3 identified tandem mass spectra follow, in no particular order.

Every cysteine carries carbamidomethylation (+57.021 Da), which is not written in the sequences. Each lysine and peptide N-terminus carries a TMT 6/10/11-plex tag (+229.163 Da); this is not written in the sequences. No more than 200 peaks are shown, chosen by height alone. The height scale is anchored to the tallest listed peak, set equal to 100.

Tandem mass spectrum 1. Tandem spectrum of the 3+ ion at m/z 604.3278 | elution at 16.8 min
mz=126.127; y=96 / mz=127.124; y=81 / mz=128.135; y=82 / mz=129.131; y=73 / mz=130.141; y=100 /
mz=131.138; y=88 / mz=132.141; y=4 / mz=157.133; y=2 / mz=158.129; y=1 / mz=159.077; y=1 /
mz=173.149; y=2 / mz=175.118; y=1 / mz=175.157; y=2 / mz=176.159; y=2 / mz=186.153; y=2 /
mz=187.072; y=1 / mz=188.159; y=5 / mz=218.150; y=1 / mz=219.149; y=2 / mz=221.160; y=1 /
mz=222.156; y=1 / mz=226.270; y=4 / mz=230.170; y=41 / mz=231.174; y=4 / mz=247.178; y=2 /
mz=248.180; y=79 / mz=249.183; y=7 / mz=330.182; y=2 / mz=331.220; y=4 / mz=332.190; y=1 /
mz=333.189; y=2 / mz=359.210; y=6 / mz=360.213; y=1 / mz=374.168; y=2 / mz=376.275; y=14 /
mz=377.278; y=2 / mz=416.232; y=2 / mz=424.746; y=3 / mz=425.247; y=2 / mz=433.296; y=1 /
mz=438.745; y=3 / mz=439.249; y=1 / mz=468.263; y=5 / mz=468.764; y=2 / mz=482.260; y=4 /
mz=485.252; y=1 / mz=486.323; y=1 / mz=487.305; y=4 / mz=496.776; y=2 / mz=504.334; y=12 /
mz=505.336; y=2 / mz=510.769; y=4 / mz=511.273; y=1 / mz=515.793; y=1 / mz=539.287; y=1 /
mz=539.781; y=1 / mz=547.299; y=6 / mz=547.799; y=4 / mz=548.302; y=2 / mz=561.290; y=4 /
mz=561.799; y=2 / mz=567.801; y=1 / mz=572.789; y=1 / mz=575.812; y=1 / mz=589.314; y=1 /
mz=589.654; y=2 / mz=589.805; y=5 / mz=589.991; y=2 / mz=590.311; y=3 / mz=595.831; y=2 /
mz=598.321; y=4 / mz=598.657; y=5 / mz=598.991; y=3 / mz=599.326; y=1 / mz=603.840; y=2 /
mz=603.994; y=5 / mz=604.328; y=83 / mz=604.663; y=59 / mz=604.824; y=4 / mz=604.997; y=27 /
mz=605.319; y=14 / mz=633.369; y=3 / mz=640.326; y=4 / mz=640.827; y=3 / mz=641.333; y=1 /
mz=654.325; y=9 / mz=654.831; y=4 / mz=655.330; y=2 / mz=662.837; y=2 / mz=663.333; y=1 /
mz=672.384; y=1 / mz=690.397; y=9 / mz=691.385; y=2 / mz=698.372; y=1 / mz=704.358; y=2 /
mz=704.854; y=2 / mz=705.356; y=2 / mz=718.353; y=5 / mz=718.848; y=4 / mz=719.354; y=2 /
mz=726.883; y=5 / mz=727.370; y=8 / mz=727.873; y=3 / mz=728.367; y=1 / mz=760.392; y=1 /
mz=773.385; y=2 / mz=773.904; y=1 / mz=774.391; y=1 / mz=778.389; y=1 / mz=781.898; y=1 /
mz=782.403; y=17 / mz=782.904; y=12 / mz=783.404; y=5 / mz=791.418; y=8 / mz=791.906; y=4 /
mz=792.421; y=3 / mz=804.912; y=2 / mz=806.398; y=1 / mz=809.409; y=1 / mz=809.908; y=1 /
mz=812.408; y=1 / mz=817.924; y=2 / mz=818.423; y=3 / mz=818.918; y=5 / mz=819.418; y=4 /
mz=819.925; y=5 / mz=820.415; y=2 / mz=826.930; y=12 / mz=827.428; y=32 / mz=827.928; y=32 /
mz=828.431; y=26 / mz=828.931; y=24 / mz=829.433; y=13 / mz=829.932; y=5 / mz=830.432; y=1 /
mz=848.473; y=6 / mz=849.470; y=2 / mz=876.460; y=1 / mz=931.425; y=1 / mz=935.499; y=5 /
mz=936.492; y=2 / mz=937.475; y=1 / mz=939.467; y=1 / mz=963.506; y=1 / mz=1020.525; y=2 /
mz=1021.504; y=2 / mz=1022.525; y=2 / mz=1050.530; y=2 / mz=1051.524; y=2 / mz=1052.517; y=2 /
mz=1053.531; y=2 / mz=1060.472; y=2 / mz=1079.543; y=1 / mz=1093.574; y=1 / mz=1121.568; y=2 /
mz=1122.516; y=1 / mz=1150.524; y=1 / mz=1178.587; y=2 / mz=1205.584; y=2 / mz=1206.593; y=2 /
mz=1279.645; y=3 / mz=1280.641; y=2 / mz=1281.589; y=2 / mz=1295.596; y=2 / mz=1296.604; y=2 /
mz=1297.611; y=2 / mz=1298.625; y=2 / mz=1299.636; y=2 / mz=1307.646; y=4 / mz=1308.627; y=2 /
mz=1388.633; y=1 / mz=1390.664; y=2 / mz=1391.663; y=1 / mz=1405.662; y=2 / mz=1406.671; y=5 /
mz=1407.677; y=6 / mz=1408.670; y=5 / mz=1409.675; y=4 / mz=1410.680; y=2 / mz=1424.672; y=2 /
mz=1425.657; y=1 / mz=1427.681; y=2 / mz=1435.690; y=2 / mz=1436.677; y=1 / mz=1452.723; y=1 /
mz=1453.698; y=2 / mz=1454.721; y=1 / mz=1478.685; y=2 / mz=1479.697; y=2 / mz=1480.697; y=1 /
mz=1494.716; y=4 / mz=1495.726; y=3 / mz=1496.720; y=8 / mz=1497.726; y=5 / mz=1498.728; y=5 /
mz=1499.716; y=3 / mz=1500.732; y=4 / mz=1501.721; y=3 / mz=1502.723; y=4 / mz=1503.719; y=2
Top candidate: ETSQWLFGEQK
Estimated probability: 98%
Competing matches: none close
Formula: C77[13C]8H129N17[15N]2O24 | Share of listed intensity explained: 57% | Bonds covered: 6 of 10 | Source protein: Hemogen (HEMGN, Q9BXL5) | Protein positions: 51-61 | Precursor neutral mass: 1809.962 Da
Identified fragments: 130.141 tag reporter, 126.127 tag reporter, 131.138 tag reporter, 604.328 prec(3+), 128.135 tag reporter, 127.124 tag reporter, 129.131 tag reporter, 604.663 prec(3+) isotope, 230.170 cleaved tag, 604.997 prec(3+) 2nd isotope, 376.275 y1, 504.334 y2, 690.397 y4, 359.210 b1, 547.299 b3, 598.657 prec-17(3+), 726.883 y10(2+), 231.174 cleaved tag isotope, 598.321 prec-18(3+), 487.305 y2-17, 1307.646 b9, 331.220 a1, 132.141 tag reporter isotope, 1279.645 a9, 598.991 prec-17(3+) isotope, 633.369 y3, 505.336 y2 isotope, 1178.587 b8, 377.278 y1 isotope, 1280.641 a9 isotope, 548.302 b3 isotope, 1435.690 b10, 1121.568 b7, 1093.574 a7, 599.326 prec-17(3+) 2nd isotope, 360.213 b1 isotope, 672.384 y4-18, 486.323 y2-18

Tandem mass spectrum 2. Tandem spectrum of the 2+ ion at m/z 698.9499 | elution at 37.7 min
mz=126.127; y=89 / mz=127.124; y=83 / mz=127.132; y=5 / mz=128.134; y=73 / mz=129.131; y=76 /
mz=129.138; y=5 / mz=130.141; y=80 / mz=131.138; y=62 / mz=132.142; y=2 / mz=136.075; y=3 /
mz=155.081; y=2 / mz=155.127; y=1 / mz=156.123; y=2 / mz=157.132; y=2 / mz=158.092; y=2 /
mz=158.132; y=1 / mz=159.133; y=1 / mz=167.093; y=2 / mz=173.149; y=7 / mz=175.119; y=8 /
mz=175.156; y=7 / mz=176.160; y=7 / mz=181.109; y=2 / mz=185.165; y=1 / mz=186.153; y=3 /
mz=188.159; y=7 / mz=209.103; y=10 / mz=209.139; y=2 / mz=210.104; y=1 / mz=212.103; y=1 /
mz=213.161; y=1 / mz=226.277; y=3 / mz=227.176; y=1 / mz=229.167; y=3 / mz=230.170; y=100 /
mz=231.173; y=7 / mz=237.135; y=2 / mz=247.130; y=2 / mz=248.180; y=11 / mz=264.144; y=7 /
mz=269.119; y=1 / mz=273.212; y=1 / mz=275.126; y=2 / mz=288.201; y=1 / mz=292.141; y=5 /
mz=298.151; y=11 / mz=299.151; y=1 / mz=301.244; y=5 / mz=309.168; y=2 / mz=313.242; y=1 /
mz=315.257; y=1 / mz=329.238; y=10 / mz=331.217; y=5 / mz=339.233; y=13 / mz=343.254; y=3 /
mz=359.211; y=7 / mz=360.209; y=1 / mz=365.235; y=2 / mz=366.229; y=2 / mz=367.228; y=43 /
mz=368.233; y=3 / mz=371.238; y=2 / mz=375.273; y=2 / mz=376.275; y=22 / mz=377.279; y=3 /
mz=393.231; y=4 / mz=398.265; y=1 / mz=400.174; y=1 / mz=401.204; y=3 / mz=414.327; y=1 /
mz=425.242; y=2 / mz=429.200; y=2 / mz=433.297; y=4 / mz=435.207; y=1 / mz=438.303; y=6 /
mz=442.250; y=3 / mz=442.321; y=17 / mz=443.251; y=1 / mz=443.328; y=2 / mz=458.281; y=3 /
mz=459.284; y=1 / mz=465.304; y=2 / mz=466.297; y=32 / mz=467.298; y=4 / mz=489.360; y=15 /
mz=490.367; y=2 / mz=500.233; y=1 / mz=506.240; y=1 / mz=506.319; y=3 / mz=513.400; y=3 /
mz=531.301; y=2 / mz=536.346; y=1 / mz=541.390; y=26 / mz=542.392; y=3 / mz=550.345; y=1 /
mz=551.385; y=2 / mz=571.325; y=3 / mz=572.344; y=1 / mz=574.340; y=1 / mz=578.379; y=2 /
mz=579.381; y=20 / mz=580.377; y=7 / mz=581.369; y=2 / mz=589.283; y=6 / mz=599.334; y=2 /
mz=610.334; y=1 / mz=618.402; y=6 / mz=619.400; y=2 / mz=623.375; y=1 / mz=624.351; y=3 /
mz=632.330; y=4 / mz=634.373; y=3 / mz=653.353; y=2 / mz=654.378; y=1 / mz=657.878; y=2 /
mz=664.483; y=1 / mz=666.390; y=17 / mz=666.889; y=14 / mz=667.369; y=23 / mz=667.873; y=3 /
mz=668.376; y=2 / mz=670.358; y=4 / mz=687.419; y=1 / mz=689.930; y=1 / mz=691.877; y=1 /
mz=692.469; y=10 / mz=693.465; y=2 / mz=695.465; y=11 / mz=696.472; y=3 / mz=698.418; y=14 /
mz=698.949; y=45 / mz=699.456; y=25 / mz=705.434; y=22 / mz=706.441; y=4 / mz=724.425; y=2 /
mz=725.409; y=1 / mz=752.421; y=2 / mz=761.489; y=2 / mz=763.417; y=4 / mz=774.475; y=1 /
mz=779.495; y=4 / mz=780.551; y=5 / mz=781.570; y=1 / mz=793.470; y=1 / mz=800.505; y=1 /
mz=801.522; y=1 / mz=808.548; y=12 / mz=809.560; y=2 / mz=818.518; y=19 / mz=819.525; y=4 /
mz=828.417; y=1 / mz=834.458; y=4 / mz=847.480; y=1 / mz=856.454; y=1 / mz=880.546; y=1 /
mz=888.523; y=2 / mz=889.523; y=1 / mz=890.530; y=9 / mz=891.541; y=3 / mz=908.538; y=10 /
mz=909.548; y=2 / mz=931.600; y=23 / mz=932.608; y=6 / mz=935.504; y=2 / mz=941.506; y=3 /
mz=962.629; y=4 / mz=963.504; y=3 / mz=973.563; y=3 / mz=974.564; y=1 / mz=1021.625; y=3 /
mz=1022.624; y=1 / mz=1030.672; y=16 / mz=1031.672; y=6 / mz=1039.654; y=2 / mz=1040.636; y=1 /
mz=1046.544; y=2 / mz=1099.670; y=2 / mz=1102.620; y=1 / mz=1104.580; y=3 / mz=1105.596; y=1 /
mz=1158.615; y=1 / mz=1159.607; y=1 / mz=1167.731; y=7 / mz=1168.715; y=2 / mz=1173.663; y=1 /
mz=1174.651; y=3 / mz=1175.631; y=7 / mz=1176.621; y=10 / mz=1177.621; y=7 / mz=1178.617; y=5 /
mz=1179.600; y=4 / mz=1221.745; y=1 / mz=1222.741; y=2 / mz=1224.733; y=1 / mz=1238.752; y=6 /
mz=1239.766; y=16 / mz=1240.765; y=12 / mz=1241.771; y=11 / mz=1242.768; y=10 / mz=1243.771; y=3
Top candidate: HVILSEIK
Estimated probability: 99%
Competing matches: none close
Formula: C59[13C]8H115N13[15N]2O16 | Share of listed intensity explained: 63% | Bonds covered: 7 of 7 | Source protein: Ribosome quality control complex subunit TCF25 (TCF25, Q9BQ70) | Protein positions: 558-565 | Precursor neutral mass: 1395.885 Da
Identified fragments: 230.170 cleaved tag, 126.127 tag reporter, 127.124 tag reporter, 130.141 tag reporter, 129.131 tag reporter, 128.134 tag reporter, 131.138 tag reporter, 698.949 prec(2+), 367.228 b1, 466.297 b2, 699.456 prec(2+) isotope, 931.600 y6, 376.275 y1, 705.434 y4, 579.381 b3, 818.518 y5, 1030.672 y7, 489.360 y2, 339.233 a1, 908.538 b6, 692.469 b4, 890.530 b6-18, 231.173 cleaved tag isotope, 438.303 a2, 618.402 y3, 932.608 y6 isotope, 1031.672 y7 isotope, 129.138 tag reporter, 127.132 tag reporter, 819.525 y5 isotope, 779.495 b5, 467.298 b2 isotope, 706.441 y4 isotope, 368.233 b1 isotope, 891.541 b6-18 isotope, 1021.625 b7, 377.279 y1 isotope, 551.385 a3, 761.489 b5-18, 693.465 b4 isotope, 909.548 b6 isotope, 490.367 y2 isotope, 132.142 tag reporter isotope, 619.400 y3 isotope, 443.251 ILSE internal, 880.546 a6, 800.505 y5-18, 687.419 y4-18, 1022.624 b7 isotope

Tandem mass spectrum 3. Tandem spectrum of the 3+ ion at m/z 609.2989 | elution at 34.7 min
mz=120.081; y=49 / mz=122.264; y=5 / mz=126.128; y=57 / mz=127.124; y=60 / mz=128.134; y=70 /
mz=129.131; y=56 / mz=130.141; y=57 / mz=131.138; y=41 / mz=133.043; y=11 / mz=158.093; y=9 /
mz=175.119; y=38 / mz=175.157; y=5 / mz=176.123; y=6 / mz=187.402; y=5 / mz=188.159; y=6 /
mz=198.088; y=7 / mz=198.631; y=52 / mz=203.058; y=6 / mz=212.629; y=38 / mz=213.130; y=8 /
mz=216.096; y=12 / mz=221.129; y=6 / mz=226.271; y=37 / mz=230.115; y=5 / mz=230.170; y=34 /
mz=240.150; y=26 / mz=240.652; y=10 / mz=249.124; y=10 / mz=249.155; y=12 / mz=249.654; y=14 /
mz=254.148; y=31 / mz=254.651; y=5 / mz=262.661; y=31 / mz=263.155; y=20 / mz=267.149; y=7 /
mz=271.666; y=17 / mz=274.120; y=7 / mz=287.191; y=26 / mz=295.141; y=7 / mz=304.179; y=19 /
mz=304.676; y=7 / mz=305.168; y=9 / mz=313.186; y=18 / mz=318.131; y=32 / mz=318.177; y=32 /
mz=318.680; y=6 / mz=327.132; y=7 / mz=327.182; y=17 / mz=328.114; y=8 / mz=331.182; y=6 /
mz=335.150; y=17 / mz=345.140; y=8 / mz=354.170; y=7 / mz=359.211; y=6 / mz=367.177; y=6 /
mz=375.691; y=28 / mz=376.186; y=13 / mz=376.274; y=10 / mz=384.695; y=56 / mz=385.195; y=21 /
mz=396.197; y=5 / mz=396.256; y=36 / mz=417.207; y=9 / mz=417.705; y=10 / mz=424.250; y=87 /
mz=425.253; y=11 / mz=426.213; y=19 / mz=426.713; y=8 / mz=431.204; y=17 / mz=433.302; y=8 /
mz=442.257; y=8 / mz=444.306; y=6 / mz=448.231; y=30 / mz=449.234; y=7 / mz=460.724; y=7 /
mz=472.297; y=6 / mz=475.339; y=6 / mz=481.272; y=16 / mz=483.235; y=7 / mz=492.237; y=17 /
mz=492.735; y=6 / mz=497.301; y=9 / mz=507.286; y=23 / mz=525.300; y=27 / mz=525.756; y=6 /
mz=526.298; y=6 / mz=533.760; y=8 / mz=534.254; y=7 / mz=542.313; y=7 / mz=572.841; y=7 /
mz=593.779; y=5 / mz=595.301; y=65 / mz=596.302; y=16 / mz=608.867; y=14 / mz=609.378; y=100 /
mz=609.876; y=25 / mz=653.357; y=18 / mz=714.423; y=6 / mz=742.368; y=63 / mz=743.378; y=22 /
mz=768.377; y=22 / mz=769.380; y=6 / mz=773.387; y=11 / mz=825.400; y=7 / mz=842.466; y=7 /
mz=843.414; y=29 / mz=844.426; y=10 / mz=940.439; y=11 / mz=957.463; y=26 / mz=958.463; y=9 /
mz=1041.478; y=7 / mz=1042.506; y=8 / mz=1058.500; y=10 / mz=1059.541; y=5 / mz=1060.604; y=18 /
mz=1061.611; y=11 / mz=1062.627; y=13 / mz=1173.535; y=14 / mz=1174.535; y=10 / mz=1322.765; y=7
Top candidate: GHTQDTNTFFLCR
Estimated probability: 99%
Competing matches: none close
Formula: C76[13C]4H121N22[15N]O24S | Share of listed intensity explained: 69% | Bonds covered: 12 of 12 | Source protein: FAD synthase (FLAD1, Q8NFF5) | Protein positions: 125-137 | Precursor neutral mass: 1824.875 Da
Identified fragments: 424.250 b2, 128.134 tag reporter, 595.301 y4, 742.368 y5, 127.124 tag reporter, 130.141 tag reporter, 126.128 tag reporter, 129.131 tag reporter, 384.695 b5(2+), 120.081 immonium F, 131.138 tag reporter, 175.119 y1, 212.629 b2(2+), 396.256 a2, 230.170 cleaved tag, 318.177 b4-18(2+), 254.148 b3-18(2+), 448.231 y3, 843.414 y6, 375.691 b5-18(2+), 525.300 b3, 957.463 y7, 287.191 b1, 507.286 b3-18, 743.378 y5 isotope, 768.377 b5, 385.195 b5(2+) isotope, 263.155 b3(2+), 426.213 b6-18(2+), 653.357 b4, 492.237 b7(2+), 335.150 y2, 327.182 b4(2+), 431.204 y3-17, 596.302 y4 isotope, 1173.535 y9, 376.186 b5-17(2+), 216.096 TN internal, 133.043 immonium C(cam), 425.253 b2 isotope, 940.439 y7-17, 1058.500 y8, 249.124 TF internal, 1174.535 y9 isotope, 958.463 y7 isotope, 497.301 a3, 158.093 y1-17, 533.760 b8-18(2+), 213.130 b2(2+) isotope, 426.713 b6-18(2+) isotope, 345.140 TQD internal, 534.254 b8-17(2+), 274.120 LC internal, 327.132 TQD-18 internal, 449.234 y3 isotope, 483.235 b7-18(2+), 198.088 TN-18 internal, 295.141 FF internal, 267.149 FF-28 internal, 1041.478 y8-17, 825.400 y6-18, 769.380 b5 isotope, 526.298 b3 isotope, 221.129 TF-28 internal, 318.680 b4-18(2+) isotope, 492.735 b7(2+) isotope, 176.123 y1 isotope, 254.651 b3-18(2+) isotope, 230.115 TQ internal

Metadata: Sample from Homo sapiens. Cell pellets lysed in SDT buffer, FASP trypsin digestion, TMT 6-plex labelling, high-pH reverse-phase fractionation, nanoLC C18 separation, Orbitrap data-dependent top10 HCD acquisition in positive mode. Sample details: strain: SaOS-2; material: osteosarcoma cells; tmt mix: MST4 overexpression and empty vector control, three replicates each. Digestion of the proteins employed trypsin. These are HCD spectra acquired on Orbitrap Fusion.